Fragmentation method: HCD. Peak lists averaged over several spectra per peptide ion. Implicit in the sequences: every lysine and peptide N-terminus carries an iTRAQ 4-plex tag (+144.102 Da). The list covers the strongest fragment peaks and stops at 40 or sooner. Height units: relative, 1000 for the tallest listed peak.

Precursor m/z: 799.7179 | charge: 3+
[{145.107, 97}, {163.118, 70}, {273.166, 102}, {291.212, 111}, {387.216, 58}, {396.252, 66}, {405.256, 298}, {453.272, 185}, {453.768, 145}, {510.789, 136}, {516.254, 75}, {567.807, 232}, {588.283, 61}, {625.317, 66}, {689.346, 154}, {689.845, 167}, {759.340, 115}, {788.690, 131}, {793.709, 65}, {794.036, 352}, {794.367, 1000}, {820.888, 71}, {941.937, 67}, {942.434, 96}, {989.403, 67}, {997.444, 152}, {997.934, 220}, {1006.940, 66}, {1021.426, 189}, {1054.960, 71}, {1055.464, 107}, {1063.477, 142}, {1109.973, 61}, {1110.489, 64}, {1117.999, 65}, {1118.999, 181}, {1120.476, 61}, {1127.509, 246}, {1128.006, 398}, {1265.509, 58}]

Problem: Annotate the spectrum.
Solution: 145.107 tag ion | 273.166 b1+ | 291.212 y1+ | 387.216 b2+ | 396.252 y4++ | 405.256 y2+ | 453.272 y5++ | 453.768 y5++ 13C | 516.254 b3+ | 759.340 b5+ | 793.709 prec-H2O+++ | 794.036 prec-NH3+++ | 997.444 y14-NH3++ | 997.934 y14-NH3++ 13C | 1021.426 b7+

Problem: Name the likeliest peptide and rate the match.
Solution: QNENEFDENNNNKNNK
Certainty: confident
Competing matches: none in contention

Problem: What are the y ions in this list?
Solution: y1, y2, y4 and y5.

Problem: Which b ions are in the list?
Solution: b1, b2, b3, b5 and b7.